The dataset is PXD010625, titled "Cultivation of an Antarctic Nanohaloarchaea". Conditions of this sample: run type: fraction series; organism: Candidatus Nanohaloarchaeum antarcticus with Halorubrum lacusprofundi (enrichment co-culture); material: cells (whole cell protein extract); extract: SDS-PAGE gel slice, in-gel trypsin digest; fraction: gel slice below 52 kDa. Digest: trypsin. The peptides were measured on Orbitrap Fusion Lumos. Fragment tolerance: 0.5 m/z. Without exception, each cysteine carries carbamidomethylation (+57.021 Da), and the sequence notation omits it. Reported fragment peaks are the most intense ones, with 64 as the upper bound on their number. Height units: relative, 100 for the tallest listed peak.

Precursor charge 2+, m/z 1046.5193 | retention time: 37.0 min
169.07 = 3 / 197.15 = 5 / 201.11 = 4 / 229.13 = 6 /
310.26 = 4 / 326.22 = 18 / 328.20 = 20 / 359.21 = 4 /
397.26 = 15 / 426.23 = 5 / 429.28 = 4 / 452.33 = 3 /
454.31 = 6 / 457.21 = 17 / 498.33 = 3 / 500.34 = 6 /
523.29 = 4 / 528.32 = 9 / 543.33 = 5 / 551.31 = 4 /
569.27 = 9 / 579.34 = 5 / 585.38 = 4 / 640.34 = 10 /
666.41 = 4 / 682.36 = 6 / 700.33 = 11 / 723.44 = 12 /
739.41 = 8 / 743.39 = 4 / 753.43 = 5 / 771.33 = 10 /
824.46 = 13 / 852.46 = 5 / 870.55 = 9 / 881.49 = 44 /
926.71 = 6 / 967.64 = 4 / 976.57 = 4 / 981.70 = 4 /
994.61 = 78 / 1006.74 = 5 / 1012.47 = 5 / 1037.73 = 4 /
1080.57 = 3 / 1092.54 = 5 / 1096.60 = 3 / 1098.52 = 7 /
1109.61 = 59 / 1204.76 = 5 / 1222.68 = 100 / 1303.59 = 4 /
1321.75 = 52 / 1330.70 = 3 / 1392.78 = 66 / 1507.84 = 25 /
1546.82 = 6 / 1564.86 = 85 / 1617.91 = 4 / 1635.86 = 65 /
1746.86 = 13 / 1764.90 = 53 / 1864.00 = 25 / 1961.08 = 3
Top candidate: MPVEAGDAVLDLGTGSGYALR [0.99]
Theoretical neutral mass: 2091.0307 Da
Intensity explained: 87%
Bonds covered: 17 of 20
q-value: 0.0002
Precursor neutral mass: 2091.024 Da
Residues the ladder does not order: G17-Y18, A19-R21
Interpreted peaks: {"a2": 201.11, "b2": 229.13, "b3-H2O": 310.26, "b3": 328.20, "y3": 359.21, "a4": 429.28, "b4": 457.21, "a5": 500.34, "b5": 528.32, "y5": 579.34, "b6": 585.38, "y6": 666.41, "b7-H2O": 682.36, "b7": 700.33, "y7": 723.44, "a8": 743.39, "b8-H2O": 753.43, "b8": 771.33, "y8": 824.46, "b9-H2O": 852.46, "b9": 870.55, "y9": 881.49, "y10-H2O": 976.57, "y10": 994.61, "precursor-H2O++": 1037.73, "b11-H2O": 1080.57, "y11-NH3": 1092.54, "b11": 1098.52, "y11": 1109.61, "y12-H2O": 1204.76, "y12": 1222.68, "y13-H2O": 1303.59, "y13": 1321.75, "y14": 1392.78, "y15": 1507.84, "y16-H2O": 1546.82, "y16": 1564.86, "y17-H2O": 1617.91, "y17": 1635.86, "y18-H2O": 1746.86, "y18": 1764.90, "y19": 1864.00, "y20": 1961.08}